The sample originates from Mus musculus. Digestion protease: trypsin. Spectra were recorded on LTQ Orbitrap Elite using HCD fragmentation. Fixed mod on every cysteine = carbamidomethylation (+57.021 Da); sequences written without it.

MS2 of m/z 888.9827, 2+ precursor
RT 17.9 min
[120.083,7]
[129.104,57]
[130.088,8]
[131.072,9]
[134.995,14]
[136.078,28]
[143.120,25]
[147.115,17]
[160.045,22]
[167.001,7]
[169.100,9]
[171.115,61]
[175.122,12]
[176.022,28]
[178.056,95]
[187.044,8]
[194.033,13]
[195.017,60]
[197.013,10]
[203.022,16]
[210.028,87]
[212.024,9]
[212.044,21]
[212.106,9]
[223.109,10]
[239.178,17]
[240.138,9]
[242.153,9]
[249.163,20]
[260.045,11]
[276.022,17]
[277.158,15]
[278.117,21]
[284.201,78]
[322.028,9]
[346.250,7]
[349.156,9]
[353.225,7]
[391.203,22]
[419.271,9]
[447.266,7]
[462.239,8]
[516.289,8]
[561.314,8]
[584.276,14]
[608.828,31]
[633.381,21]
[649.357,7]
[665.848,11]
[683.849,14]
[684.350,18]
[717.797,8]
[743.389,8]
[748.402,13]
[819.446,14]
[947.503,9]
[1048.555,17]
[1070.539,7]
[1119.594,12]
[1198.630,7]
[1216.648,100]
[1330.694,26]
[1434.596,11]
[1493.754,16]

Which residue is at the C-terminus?
Lysine [K].

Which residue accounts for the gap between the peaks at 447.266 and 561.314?
The gap is 114.048, which matches asparagine (N), residue mass 114.043.

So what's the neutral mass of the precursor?
Evaluating 2 × (m/z − 1.00728) gives 1775.951 Da.

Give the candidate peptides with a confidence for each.
AVIYNPATQADWTAKK (prob. 90%)

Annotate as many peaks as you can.
129.104 = y1-H2O | 130.088 = y1-NH3 | 136.078 = imm. Y | 143.120 = a2 | 147.115 = y1 | 171.115 = b2 | 284.201 = b3 | 346.250 = y3 | 391.203 = internal IYN | 419.271 = a4 | 447.266 = b4 | 561.314 = b5 | 584.276 = internal PATQAD | 608.828 = y11(2+) | 633.381 = y5 | 665.848 = y12(2+) | 748.402 = y6 | 819.446 = y7 | 947.503 = y8 | 1048.555 = y9 | 1119.594 = y10 | 1198.630 = y11-H2O | 1216.648 = y11 | 1330.694 = y12 | 1493.754 = y13